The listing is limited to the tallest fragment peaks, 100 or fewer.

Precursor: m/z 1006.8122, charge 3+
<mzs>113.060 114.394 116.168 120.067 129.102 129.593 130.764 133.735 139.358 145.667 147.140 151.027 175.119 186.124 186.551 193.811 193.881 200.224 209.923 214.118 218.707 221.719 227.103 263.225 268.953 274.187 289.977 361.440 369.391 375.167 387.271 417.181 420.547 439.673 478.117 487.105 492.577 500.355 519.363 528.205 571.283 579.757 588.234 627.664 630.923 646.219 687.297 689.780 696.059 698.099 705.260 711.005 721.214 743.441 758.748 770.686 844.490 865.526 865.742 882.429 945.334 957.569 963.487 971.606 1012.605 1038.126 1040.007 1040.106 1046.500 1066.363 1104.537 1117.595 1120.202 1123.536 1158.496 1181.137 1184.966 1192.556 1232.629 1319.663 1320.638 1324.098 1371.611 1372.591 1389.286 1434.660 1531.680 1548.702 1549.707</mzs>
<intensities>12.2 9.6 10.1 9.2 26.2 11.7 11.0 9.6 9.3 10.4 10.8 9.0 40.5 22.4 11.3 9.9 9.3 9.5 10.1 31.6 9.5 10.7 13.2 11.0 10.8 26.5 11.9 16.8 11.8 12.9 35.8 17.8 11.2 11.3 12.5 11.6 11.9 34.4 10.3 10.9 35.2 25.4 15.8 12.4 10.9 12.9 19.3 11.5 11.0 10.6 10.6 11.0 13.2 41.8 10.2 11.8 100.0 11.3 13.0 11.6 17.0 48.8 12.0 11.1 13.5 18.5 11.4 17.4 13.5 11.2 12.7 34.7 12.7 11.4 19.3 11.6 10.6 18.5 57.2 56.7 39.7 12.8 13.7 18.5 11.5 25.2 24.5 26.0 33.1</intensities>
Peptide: VKNNDPEMTEVN[Deamidated]VNNSDC[Carbamidomethyl]ITNEILVR
How sure: 40%
Alternatives: VKNNDPEMTEVNVNN[Deamidated]SDC[Carbamidomethyl]ITNEILVR (25%); VKNNDPEMTEVNVN[Deamidated]NSDC[Carbamidomethyl]ITNEILVR (20%); VKNNDPEMTEVNVNNSDC[Carbamidomethyl]ITNEILVR at M+1 (15%)
Protein: Leiomodin-1 (LMOD1, P29536)
Protein's organism: Homo sapiens
Precursor neutral mass: 3017.415 Da
What each peak is (top candidate):
175.119 → y1
274.187 → y2
375.167 → int. C[Carbamidomethyl]IT
387.271 → y3
500.355 → y4
571.283 → b5
579.757 → b10++
588.234 → int. PEMTE
687.297 → int. PEMTEV
743.441 → y6
844.490 → y7
957.569 → y8
1117.595 → y9
1158.496 → b10
1232.629 → y10
1319.663 → y11
1372.591 → b12

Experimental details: Organism: Homo sapiens. Conditions of this sample: clinical group: histologically normal; time: adult; material: prostate; extract: basic reversed-phase peptide fractionation; method: basic reversed-phase fractionation, LTQ Orbitrap Elite; fraction: 02. The digestion used trypsin. Ions fragmented via HCD.